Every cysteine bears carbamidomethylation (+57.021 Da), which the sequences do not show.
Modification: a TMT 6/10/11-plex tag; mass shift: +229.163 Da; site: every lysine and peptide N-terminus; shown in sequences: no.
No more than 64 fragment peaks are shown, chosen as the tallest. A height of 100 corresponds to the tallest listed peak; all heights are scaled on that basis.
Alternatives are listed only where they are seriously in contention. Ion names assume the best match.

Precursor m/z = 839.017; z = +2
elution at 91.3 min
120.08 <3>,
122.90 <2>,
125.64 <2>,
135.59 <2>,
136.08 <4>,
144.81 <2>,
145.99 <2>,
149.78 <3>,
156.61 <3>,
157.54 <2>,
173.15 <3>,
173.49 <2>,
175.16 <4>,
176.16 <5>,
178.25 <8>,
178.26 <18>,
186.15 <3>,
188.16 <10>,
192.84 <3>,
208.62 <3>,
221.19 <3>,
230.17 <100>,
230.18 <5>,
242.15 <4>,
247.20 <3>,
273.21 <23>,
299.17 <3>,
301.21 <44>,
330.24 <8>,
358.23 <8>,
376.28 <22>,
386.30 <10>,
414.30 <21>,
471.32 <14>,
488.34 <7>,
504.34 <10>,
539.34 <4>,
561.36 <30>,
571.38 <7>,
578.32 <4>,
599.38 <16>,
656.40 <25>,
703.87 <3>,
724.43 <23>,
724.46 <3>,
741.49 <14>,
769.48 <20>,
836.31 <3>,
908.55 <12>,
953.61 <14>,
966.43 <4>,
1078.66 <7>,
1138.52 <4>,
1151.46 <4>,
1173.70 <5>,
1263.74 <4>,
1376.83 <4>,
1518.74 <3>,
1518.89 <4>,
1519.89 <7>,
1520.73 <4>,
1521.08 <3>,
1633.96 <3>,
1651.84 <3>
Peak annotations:
m/z 376.28: y1 +K
m/z 504.34: y2 +Q
m/z 561.36: y3 +G
m/z 724.43: y4 +Y
m/z 908.55: y6 +AL
m/z 1078.66: y8 +GL
m/z 1263.74: y10 +GQ
m/z 1376.83: y11 +L
m/z 301.21: b1 +A
m/z 414.30: b2 +L
m/z 471.32: b3 +G
m/z 599.38: b4 +Q
m/z 656.40: b5 +G
m/z 769.48: b6 +L
m/z 953.61: b8 +AL
m/z 1173.70: b10 +YG
m/z 273.21: a1
m/z 386.30: a2
m/z 571.38: a4
m/z 741.49: a6
m/z 242.15: int(GLA)
m/z 299.17: int(LGQ)
m/z 136.08: imm(Y)
m/z 230.17: cleaved tag
Sequence: ALGQGLALYGQK - confident, 99%
PTMs: only the fixed ones
Chemical formula: C71[13C]8H131N17[15N]2O20
Calculated mass: 1676.0027 Da
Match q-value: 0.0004
Protein match: Anaerobic dimethyl sulfoxide reductase, A subunit, DmsA/YnfE family (Dhaf_2563, B8FV81)
Protein positions: 532-543

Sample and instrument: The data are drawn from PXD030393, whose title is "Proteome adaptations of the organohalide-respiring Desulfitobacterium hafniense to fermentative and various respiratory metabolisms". Material from Desulfitobacterium hafniense DCB-2 was analysed. Sample conditions: strain: DCB-2; material: cells; extract: OFF-Gel peptide fraction; fraction: 12. The protease used was trypsin. Peptides were fragmented with HCD and the spectra were recorded on Orbitrap Fusion Lumos.